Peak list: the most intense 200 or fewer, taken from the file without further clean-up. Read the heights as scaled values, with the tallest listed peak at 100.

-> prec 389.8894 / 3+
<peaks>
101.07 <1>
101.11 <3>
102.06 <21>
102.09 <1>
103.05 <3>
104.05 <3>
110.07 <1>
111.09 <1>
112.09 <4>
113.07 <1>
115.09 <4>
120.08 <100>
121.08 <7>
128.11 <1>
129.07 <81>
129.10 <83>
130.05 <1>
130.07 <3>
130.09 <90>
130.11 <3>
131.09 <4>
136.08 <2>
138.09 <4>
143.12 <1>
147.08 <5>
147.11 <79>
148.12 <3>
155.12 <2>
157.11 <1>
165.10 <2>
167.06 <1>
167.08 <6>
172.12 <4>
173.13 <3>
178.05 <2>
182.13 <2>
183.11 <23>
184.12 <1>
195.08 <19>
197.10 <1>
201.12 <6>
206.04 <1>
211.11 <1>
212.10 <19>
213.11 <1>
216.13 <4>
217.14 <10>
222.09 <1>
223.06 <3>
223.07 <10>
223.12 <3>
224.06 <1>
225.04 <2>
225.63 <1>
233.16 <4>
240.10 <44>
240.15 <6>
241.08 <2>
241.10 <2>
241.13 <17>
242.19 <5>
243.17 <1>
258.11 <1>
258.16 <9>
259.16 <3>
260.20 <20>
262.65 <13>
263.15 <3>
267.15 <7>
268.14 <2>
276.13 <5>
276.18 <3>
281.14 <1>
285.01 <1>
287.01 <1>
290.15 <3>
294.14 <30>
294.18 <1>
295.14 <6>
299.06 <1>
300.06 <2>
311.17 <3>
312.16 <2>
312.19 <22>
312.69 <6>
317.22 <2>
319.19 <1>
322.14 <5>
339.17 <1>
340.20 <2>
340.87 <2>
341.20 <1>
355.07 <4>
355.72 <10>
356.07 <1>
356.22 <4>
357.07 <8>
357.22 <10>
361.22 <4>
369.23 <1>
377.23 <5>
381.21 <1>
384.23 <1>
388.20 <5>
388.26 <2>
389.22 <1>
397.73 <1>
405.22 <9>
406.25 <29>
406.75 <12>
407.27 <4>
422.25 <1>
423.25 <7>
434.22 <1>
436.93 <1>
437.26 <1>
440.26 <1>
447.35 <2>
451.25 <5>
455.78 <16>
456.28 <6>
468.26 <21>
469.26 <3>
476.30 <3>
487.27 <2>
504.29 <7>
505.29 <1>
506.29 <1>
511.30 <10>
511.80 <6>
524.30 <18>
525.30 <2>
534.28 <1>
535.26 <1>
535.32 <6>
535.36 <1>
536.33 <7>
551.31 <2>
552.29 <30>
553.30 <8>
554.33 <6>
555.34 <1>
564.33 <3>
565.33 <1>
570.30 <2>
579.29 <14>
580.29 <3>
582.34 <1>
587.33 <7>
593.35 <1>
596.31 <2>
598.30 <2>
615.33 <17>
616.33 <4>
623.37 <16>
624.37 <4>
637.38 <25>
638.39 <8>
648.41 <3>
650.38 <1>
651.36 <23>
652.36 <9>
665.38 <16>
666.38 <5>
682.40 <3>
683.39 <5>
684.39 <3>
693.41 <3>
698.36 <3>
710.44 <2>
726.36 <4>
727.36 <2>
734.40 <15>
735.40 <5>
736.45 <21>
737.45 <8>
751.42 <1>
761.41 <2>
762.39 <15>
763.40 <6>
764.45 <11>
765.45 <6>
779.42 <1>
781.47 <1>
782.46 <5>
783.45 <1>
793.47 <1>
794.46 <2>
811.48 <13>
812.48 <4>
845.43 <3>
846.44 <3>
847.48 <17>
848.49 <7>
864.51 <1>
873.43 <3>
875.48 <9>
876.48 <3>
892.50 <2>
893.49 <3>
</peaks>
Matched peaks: 120.08 is imm(F); 130.09 is y1-NH3; 129.10 is y1-H2O; 147.11 is y1; 240.10 is b2-H2O; 552.29 is internal TRFF; 406.25 is y6 2+; 102.06 is a1; 260.20 is y2; 455.78 is y7 2+; 811.48 is y6; 406.75 is y6 2+ M+1; 355.72 is y5 2+; 511.30 is y8-NH3 2+; 357.22 is internal VTR; 405.22 is internal TRF; 553.30 is internal TRFF M+1; 504.29 is internal VTRF; 121.08 is imm(F) M+1; 456.28 is y7 2+ M+1; 511.80 is y8-NH3 2+ M+1; 554.33 is y4; 451.25 is internal RFF; 242.19 is y2-H2O; 112.09 is imm(R-NH3); 407.27 is y3; 131.09 is y1-NH3 M+1; 812.48 is y6 M+1; 356.22 is y5 2+ M+1; 101.11 is imm(K); 564.33 is internal RFFL; 148.12 is y1 M+1; 693.41 is y5-NH3; 794.46 is y6-NH3; 596.31 is b5-H2O; 710.44 is y5; 241.10 is b2-H2O M+1; 241.08 is b2-NH3; 258.11 is b2; 101.07 is imm(Q); 339.17 is b3-H2O; 793.47 is y6-H2O; 397.73 is y6-NH3 2+; 243.17 is y2-NH3; 555.34 is y4 M+1; 505.29 is internal VTRF M+1; 565.33 is internal RFFL M+1
Proposed sequence: EQVTRFFLK
Conf.: very high
Not ruled out: none close
PTMs: none
Elemental formula: C55H86N14O14
Theoretical neutral mass: 1166.6448 Da
Mass error: +1.3 ppm
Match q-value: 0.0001
Taxon: Mus musculus
Measured neutral mass: 1166.646 Da
Apparently also in the isolation window: MIFAGIK, 2+, precursor 390.23. Ions: 317.22 is y3; 388.26 is y4; 535.32 is y5; 648.41 is y6

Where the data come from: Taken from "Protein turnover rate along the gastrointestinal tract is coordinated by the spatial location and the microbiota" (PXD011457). Sampled organism(s): Mus musculus. Digestion protease: trypsin. Precursor fragmentation: HCD.